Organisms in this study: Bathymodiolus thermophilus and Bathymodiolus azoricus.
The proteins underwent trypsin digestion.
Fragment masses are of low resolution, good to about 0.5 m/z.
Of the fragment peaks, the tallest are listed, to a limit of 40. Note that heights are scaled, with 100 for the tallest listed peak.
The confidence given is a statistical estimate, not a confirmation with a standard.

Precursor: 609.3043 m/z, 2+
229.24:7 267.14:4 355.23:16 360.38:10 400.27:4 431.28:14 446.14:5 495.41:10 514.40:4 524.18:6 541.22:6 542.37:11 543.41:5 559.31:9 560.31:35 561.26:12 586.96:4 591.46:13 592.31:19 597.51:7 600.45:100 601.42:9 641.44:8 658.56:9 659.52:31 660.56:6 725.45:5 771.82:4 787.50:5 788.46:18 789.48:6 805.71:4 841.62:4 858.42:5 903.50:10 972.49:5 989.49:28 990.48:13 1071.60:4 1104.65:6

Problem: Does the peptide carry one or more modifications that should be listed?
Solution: No modifications to list.

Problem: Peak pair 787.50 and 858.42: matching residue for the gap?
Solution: Subtraction gives 70.92, which matches the residue mass of alanine (A) (71.04).

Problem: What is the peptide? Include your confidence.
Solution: IDSNEVEANVK [99%]

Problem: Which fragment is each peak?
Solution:
360.38,y3
431.28,y4
560.31,y5
659.52,y6
788.46,y7
989.49,y9
495.41,y9++
1104.65,y10
559.31,b5
658.56,b6
787.50,b7
858.42,b8
1071.60,b10
541.22,b5-H2O
841.62,b8-NH3
542.37,b5-NH3 or y5-H2O
600.45,precursor-H2O++
561.26,y5 isotope
660.56,y6 isotope
789.48,y7 isotope
990.48,y9 isotope